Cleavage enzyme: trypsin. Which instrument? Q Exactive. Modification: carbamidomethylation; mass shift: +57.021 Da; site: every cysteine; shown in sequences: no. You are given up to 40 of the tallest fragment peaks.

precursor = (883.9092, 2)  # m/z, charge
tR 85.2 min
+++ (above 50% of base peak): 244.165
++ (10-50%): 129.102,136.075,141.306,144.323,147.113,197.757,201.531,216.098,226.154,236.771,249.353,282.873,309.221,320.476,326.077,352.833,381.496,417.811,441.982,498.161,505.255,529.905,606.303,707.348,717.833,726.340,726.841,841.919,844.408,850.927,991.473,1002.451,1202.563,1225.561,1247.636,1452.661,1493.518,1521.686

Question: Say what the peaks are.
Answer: y(4)+ at 505.255, y(5)+ at 606.303, y(6)+ at 707.348, y(12)-NH3++ at 717.833, y(12)++ at 726.340, y(12)++ 13C at 726.841, y(7)+ at 844.408, y(8)+ at 991.473

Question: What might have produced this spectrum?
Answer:
1. ISDPESFFHTTGCLR, probability 0.99